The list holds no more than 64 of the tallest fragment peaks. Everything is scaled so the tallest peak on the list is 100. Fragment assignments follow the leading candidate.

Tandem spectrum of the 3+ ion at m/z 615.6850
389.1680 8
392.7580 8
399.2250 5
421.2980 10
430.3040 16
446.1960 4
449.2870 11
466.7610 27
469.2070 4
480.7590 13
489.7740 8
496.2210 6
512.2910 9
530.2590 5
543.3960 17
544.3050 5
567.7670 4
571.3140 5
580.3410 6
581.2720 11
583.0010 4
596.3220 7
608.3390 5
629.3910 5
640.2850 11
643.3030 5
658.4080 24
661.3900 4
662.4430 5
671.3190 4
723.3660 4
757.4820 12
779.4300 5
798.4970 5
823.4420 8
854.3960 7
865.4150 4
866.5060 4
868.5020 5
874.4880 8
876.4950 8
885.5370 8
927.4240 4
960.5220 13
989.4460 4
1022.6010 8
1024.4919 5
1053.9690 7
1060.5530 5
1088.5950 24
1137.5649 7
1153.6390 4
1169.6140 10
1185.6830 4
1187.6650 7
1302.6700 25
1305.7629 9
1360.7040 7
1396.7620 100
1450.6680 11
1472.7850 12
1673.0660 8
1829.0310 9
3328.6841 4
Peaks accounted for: int. DIGL at 399.2250, y4 at 430.3040, b4 at 449.2870, b8++ at 480.7590, y5 at 543.3960, int. PNYHQ at 640.2850, y6 at 658.4080, y7 at 757.4820, b7 at 823.4420, y8-NH3 at 868.5020, y8 at 885.5370, b8 at 960.5220, y9 at 1022.6010, b10-H2O at 1169.6140, y10 at 1185.6830, b11 at 1302.6700, y12 at 1396.7620, b13 at 1472.7850
Potential peptides:
  VVLHPNYHQVDIGLIK, almost certain
Molecular formula: C86H137N23O22
Explained intensity: 49%
Bond coverage: 9 of 15
Protein: Haptoglobin-related protein (HPR, P00739)
Protein's organism: Homo sapiens
Observed mass: 1844.033 Da
Residues whose order the peaks leave open: V1-H4, P5-N6, L14-K16

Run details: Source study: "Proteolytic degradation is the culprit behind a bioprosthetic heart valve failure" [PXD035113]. Source species: Homo sapiens. Leaflet tissue homogenised in T-PER with protease inhibitors, acetone precipitation, urea, DTT/iodoacetamide, trypsin digestion, C18 ZipTip desalting; nanoUHPLC C18 (Bruker Fifteen column), timsTOF Pro DDA-PASEF, positive mode. Proteins were subjected to digestion with trypsin.